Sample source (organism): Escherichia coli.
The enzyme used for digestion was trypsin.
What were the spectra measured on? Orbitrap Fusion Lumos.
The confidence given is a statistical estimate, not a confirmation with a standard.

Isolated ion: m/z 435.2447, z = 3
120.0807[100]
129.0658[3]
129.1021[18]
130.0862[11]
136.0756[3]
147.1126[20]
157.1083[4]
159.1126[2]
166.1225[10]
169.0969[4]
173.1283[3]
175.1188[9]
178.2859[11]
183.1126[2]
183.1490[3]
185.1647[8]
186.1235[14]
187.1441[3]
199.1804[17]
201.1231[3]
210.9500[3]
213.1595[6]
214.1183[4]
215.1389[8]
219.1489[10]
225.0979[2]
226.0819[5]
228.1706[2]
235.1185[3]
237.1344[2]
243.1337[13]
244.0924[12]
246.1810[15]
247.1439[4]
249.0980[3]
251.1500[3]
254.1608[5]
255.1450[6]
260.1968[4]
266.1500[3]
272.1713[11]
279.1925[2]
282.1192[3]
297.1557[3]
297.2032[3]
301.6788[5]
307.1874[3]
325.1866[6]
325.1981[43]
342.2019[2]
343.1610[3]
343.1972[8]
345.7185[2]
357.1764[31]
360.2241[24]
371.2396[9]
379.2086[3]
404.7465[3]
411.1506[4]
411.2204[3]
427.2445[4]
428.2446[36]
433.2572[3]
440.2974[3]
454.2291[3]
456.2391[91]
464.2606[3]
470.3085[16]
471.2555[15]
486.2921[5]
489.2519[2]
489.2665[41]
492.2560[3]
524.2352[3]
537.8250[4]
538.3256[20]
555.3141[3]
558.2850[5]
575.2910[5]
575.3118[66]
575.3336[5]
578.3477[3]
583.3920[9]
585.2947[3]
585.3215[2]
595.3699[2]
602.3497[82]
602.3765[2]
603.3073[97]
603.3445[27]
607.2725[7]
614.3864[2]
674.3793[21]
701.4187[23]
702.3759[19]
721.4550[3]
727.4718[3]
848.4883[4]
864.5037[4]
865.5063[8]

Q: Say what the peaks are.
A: 120.0807: F immonium, 129.1021: y1-H2O, 130.0862: y1-NH3, 147.1126: y1, 169.0969: int(PA), 185.1647: int(VL-CO), 186.1235: int(NV-CO), 213.1595: int(VL), 214.1183: int(NV), 215.1389: int(LE-CO), 219.1489: int(FV-CO), 226.0819: int(EN-H2O), 228.1706: y2-H2O, 237.1344: b2-NH3, 243.1337: int(LE), 244.0924: int(EN), 246.1810: y2, 247.1439: int(FV), 254.1608: b2, 297.2032: a3, 301.6788: y5++, 307.1874: b3-H2O, 325.1981: b3, 342.2019: int(VLE), 343.1610: int(ENV), 343.1972: y3-NH3, 357.1764: int(LEN), 360.2241: y3, 428.2446: a4, 456.2391: b4, 471.2555: y4-H2O, 489.2665: y4, 575.3118: a5, 585.2947: b5-H2O, 585.3215: y5-NH3, 602.3497: y5, 603.3073: b5, 674.3793: a6, 701.4187: y6, 702.3759: b6, 848.4883: y7

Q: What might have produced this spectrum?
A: RPAMFVLENVK - 99%